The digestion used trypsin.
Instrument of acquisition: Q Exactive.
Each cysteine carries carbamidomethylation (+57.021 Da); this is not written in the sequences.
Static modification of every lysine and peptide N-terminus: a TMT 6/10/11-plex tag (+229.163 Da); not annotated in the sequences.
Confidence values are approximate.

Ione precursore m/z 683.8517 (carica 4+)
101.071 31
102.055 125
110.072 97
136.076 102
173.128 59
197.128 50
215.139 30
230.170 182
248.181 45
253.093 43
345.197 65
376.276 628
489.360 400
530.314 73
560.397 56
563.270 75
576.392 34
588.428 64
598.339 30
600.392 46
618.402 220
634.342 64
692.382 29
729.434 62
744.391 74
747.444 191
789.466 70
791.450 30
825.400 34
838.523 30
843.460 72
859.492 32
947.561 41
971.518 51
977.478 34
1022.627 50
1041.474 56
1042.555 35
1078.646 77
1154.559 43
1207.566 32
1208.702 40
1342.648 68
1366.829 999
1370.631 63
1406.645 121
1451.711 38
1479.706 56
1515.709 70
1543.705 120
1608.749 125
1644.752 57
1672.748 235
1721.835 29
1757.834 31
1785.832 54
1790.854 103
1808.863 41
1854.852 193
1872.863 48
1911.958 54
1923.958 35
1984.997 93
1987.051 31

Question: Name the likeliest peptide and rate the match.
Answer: EM[Oxidation]GVYSELHDHEISIEEIK [0.99]

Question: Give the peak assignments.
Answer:
y1 +K 376.276
y2 +I 489.360
y3 +E 618.402
y4 +E 747.444
y6 +SI 947.561
b3 +EM[Oxidation]G 563.270
b5 +VY 825.400
b7 +SE 1041.474
b8 +L 1154.559
b10 +HD 1406.645
b11 +H 1543.705
b12 +E 1672.748
b13 +I 1785.832
b14 +S 1872.863
y3-H2O 600.392
y4-H2O 729.434
b4-CH4SO 598.339
b7-CH4SO 977.478
b10-CH4SO 1342.648
b11-CH4SO 1479.706
b12-CH4SO 1608.749
b13-CH4SO 1721.835
b14-CH4SO 1808.863
b14-H2O 1854.852
a11 1515.709
a12 1644.752
a13 1757.834
internal HD 253.093
Imm-E 102.055
Imm-H 110.072
Imm-Y 136.076
cleaved tag 230.170

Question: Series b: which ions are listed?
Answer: b3, b5, b7, b8, b10, b11, b12, b13 and b14.

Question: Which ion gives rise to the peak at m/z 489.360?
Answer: It is y2 at m/z 489.360: the last 2 residues (IK), charge 1+.

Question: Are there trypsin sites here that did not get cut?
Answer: Missed cleavages: none.